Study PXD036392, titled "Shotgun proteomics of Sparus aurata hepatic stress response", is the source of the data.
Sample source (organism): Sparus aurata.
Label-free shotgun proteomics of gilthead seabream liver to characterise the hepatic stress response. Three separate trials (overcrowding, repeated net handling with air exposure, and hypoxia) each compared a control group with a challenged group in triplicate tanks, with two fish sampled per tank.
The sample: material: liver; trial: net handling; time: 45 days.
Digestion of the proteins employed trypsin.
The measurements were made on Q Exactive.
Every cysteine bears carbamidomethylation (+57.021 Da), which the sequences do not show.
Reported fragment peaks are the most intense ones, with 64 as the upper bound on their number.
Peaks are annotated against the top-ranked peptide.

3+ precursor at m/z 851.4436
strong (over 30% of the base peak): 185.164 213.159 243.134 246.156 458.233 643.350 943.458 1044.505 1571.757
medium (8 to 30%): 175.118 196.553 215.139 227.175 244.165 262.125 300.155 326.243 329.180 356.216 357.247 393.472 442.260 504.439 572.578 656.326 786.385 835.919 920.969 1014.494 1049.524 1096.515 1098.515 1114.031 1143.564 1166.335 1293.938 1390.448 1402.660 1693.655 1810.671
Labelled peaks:
* 175.118 = y1 +R
* 246.156 = y2 +A
* 458.233 = y4 +PD
* 643.350 = y6 +GK
* 943.458 = y9 +GQD
* 1044.505 = y10 +T
* 1143.564 = y11 +V
* 1571.757 = y15
* 786.385 = y15(2+)
* 835.919 = y16(2+) +V
* 920.969 = y18(2+) +GL
* 1049.524 = y21(2+) +AGE
* 213.159 = b2 +VL
* 326.243 = b3 +L
* 185.164 = a2
* 215.139 = internal LE-CO
* 227.175 = internal LL
* 243.134 = internal LE
* 300.155 = internal EGL
* 356.216 = internal LLE
Rank 1: VLLEAGEGLVGLEEVTGQDGKPDAR - 0.99
PTMs: none
Calculated mass: 2551.3130 Da
Precursor error: -1.6 ppm
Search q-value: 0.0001
Measured neutral mass: 2551.309 Da
Order not fixed by the main ion series: V1-L2, A5-E7, G8-L9, G11-E14, G17-D19, G20-K21, P22-D23